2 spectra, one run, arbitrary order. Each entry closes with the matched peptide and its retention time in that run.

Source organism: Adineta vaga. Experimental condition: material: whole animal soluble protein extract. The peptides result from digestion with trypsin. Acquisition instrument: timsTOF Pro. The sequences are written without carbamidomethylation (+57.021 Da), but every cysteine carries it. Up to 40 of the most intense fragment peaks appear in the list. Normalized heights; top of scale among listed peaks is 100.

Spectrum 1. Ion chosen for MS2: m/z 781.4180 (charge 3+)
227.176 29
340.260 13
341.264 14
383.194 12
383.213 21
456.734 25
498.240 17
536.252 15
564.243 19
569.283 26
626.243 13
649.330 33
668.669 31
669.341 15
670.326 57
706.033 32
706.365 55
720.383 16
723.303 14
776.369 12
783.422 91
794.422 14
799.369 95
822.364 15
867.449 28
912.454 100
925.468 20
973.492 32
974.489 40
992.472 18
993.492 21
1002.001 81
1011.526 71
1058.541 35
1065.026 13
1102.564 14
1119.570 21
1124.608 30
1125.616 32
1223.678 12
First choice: LLLGPDFFTDVIVIETADHAR
Confidence: secure, 99%
Matched peaks:
912.45 → y8
799.37 → y7
1002.00 → y18²⁺
1011.53 → y9
670.33 → y6
706.37 → y19³⁺ isotope
1058.54 → y19²⁺
1125.62 → y10 isotope
973.49 → y17²⁺
706.03 → y19³⁺
1124.61 → y10
227.18 → b2
867.45 → y15²⁺
569.28 → y5
456.73 → y8²⁺
1119.57 → b10
383.21 → y3
498.24 → y4
720.38 → y13²⁺
723.30 → internal-PDFFTD
340.26 → b3
383.19 → internal-LGPD
1223.68 → y11
Eluted at 97.0 min

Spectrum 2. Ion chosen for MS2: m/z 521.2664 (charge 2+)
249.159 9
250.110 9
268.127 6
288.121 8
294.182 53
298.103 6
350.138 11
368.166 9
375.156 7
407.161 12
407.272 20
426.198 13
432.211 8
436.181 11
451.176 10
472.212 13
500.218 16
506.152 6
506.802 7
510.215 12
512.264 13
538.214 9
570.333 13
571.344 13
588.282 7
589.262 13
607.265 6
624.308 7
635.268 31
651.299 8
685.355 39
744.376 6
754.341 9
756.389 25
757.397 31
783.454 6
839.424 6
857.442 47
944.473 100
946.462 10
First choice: PSTADYIFK
Confidence: secure, 99%
Matched peaks:
944.47 → y8
294.18 → y2
857.44 → y7
685.36 → y5
635.27 → b6
756.39 → y6
407.27 → y3
472.21 → b5
570.33 → y4
512.26 → prec-H2O²⁺
288.12 → internal-TAD
839.42 → y7-H2O
268.13 → b3-H2O
Eluted at 65.5 min